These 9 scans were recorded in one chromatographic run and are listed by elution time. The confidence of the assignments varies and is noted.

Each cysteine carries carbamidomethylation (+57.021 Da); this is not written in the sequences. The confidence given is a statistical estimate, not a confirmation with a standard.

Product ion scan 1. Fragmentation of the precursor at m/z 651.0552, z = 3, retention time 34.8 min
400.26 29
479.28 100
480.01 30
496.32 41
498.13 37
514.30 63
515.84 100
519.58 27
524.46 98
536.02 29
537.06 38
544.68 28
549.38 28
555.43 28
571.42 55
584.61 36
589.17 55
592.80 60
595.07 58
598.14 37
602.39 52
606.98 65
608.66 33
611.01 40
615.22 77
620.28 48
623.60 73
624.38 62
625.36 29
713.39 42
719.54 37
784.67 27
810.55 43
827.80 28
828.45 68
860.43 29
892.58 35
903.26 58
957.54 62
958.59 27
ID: APKSKKVAPSPFAQPKAAK (very strong, 99%)
Molecular formula: C90H151N25O23; Monoisotopic mass: 1950.1415 Da; Precursor error: +1.2 ppm; Protein's organism: Schizosaccharomyces pombe; Stretches of unproven order: A1-K3, K5-V7, P9-S10, A13-Q14, P15-A18
Identified fragments: {"514.30": "y5", "713.39": "y7", "860.43": "y8", "957.54": "y9", "479.28": "y9^2+", "571.42": "y11^2+", "606.98": "y12^2+", "784.67": "y15^2+", "828.45": "y16^2+", "810.55": "b8", "498.13": "b10^2+", "620.28": "b12^2+", "719.54": "b14^2+", "903.26": "b18^2+", "400.26": "y4-17", "496.32": "y5-18", "958.59": "y9 iso1"}

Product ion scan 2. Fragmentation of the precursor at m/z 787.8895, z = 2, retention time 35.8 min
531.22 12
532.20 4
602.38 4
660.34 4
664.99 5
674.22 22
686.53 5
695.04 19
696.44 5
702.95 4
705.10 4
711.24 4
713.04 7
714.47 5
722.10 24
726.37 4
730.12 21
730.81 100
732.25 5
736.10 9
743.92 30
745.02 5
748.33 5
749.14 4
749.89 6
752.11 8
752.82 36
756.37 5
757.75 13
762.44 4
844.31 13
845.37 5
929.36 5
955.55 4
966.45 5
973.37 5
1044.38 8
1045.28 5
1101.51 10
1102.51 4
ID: DMARKEAIENGNRA (very strong, 99%)
Molecular formula: C62H107N23O23S; Monoisotopic mass: 1573.7631 Da; Precursor error: +0.9 ppm; Protein's organism: Schizosaccharomyces pombe; Stretches of unproven order: M2-R4, A7-I8, N10-A14
Identified fragments: {"531.22": "y5", "660.34": "y6", "844.31": "y8", "973.37": "y9", "1101.51": "y10", "730.81": "y13^2+", "1044.38": "b9", "756.37": "y7-17", "532.20": "y5 iso1", "845.37": "y8 iso1", "1045.28": "b9 iso1", "1102.51": "y10 iso1"}

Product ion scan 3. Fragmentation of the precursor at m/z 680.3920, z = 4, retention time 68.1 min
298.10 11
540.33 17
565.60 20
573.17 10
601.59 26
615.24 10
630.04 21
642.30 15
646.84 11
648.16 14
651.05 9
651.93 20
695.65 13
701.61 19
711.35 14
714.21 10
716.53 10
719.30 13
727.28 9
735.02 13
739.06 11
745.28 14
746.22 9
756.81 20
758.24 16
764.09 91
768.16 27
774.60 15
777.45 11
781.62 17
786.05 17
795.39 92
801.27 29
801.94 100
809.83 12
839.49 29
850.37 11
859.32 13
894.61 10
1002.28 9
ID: DSILSAKSKAKPELLRTLTSKSSSAV via the M+1 peak (very strong, 99%)
Molecular formula: C117H209N33O40; Monoisotopic mass: 2716.5335 Da; Protein's organism: Schizosaccharomyces pombe; Stretches of unproven order: D1-S2, S5-A6, S8-K9, P12-V26
Identified fragments: {"795.39": "y15^2+", "859.32": "y16^2+", "573.17": "y16^3+", "894.61": "y17^2+", "1002.28": "y19^2+", "711.35": "y20^3+", "764.09": "y22^3+", "801.94": "y23^3+", "839.49": "y24^3+", "565.60": "b11^2+", "298.10": "b3-18", "735.02": "b14^2+ or y21^3+", "786.05": "b22^3+ or y15-18^2+"}

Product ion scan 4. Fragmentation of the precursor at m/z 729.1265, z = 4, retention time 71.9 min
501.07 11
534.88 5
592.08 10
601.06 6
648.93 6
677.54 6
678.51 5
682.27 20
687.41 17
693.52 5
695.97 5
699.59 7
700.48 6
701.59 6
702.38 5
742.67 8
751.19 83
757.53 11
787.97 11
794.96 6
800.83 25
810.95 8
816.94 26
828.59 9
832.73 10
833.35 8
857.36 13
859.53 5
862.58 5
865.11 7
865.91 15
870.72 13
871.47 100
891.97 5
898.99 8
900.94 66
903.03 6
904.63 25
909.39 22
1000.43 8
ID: DSVDNLERALSIVPEEKRNNRESNK via the M+1 peak (moderate, 70%); alternatively DSVDNLERALSIVPEEKRNNRESN[Deamidated]K (very weak, 5%); alternatively DSVDNLERALSIVPEEKRN[Deamidated]NRESNK (very weak, 5%); alternatively DSVDNLERALSIVPEEKRNN[Deamidated]RESNK (very weak, 5%)
Either deamidation, or the instrument picked a heavier isotope.
Protein's organism: Schizosaccharomyces pombe
Identified fragments (best match): {"751.19": "y12^2+", "800.83": "y13^2+", "857.36": "y14^2+", "900.94": "y15^2+", "871.47": "y22^3+", "1000.43": "b9", "810.95": "b15-18^2+", "501.07": "y12^3+ or b9^2+"}

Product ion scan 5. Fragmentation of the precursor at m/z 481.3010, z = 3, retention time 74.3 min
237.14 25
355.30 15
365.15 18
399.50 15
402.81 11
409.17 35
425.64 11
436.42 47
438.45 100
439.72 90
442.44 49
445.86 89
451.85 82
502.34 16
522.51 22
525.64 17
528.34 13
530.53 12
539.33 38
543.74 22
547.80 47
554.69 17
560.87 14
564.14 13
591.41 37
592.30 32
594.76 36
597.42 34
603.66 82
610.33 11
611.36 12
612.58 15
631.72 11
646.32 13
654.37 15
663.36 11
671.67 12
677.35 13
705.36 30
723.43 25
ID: EIRPNLKLIKFA (very strong, 99%)
Molecular formula: C68H116N18O16; Monoisotopic mass: 1440.8817 Da; Precursor error: -0.3 ppm; Protein's organism: Schizosaccharomyces pombe; Stretches of unproven order: I2-R3, P4-N5
Identified fragments: {"237.14": "y2", "365.15": "y3", "591.41": "y5", "522.51": "y9^2+", "438.45": "y11^3+", "610.33": "b5", "723.43": "b6", "539.33": "b9^2+", "603.66": "b10^2+", "451.85": "b11^3+", "530.53": "b9-18^2+"}

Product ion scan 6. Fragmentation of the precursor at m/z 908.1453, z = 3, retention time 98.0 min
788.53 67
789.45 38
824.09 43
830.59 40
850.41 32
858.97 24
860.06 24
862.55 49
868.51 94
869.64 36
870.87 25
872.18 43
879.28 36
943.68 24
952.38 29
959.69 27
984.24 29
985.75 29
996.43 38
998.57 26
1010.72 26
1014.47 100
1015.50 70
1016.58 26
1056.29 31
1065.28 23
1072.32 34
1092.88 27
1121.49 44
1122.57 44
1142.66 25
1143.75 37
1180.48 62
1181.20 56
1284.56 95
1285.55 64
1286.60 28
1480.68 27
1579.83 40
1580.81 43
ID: DLELPRFSYYPVVKPEPLSKQDT via the M+1 peak (strong, 90%)
Molecular formula: C126H193N29O38; Monoisotopic mass: 2720.4061 Da; Protein's organism: Schizosaccharomyces pombe; Stretches of unproven order: D1-Y9, P11-V12, P15-K20, Q21-T23
Identified fragments: {"1014.47": "y9", "1142.66": "y10", "1121.49": "b9", "1284.56": "b10", "1480.68": "b12", "1579.83": "b13", "1180.48": "b20^2+", "1015.50": "y9 iso1", "1285.55": "b10 iso1", "1580.81": "b13 iso1"}

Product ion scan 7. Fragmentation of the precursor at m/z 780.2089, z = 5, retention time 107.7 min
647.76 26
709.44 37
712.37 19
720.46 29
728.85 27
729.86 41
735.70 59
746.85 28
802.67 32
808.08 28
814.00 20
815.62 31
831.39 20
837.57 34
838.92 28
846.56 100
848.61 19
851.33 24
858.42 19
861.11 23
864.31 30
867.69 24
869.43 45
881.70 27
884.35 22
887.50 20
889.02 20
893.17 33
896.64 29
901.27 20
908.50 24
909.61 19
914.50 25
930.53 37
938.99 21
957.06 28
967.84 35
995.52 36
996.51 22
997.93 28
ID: DAEAWKNVIFKIKPSSFGNASFYNAISAATRSKQF via the M+3 peak (strong, 85%)
Molecular formula: C179H269N47O51; Monoisotopic mass: 3892.9901 Da; Protein's organism: Schizosaccharomyces pombe; Stretches of unproven order: D1-V8, I9-A20, F22-I26, A29-F35
Identified fragments: {"837.57": "y7", "908.50": "y8", "995.52": "y9", "802.67": "y14^2+", "914.50": "b8", "735.70": "b20^3+", "996.51": "y9 iso1"}

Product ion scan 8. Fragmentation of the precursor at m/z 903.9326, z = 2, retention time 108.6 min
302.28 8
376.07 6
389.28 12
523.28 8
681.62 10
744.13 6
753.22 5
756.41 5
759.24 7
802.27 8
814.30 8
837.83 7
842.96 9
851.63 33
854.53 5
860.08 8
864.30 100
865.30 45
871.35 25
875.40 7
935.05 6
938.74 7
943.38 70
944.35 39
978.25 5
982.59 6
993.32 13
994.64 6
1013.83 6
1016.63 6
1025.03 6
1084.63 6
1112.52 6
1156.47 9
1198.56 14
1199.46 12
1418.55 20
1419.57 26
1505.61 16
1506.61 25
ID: DFLFKYEPSAGYSPVS (very strong, 99%)
Molecular formula: C86H119N17O26; Monoisotopic mass: 1805.8512 Da; Precursor error: -0.3 ppm; Protein's organism: Schizosaccharomyces pombe; Stretches of unproven order: D1-L3, P8-A10, G11-Y12
Identified fragments: {"302.28": "y3", "389.28": "y4", "864.30": "y9", "993.32": "y10", "1156.47": "y11", "376.07": "b3", "523.28": "b4", "814.30": "b6", "943.38": "b7", "1198.56": "b10", "1418.55": "b12", "1505.61": "b13", "802.27": "b14^2+", "851.63": "b15^2+", "865.30": "y9 iso1", "944.35": "b7 iso1", "1199.46": "b10 iso1"}

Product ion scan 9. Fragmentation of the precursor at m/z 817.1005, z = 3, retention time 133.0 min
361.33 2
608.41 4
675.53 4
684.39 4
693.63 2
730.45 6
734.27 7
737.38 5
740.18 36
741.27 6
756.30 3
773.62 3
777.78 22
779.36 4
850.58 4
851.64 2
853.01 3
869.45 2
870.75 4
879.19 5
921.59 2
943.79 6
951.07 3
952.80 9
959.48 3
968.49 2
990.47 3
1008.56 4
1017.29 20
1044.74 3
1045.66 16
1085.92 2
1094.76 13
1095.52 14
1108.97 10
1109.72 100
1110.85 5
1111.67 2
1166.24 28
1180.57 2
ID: DKPLSIDVAVEEAIEFFQGKLT (strong, 90%)
Molecular formula: C112H177N25O36; Monoisotopic mass: 2448.2788 Da; Precursor error: +0.4 ppm; Protein's organism: Schizosaccharomyces pombe; Stretches of unproven order: D1-A13, I14-F16, Q18-G19
Identified fragments: {"361.33": "y3", "684.39": "b13^2+", "879.19": "b16^2+", "952.80": "b17^2+", "1108.97": "b20^2+", "777.78": "b21^3+", "1094.76": "y20-18^2+", "921.59": "b9-18"}

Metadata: Sample origin: Schizosaccharomyces pombe OY26. Cells lysed in RIPA with protease inhibitors, short in-gel run on 4-12% Bis-Tris gel, reduction/alkylation, in-gel digestion (AspN or GluC, 16 h), C18 StageTip desalting; nanoLC C18 110 min gradient, Orbitrap Elite, top-20 CID in ion trap. Sample conditions: strain: oy26; material: whole cell lysate; extract: in-gel digest with AspN. The enzyme used for digestion was Asp-N. The measurements used LTQ Orbitrap Elite as the mass spectrometer and CID for fragmentation. Fragments were measured at unit resolution, so match them within 0.5 m/z.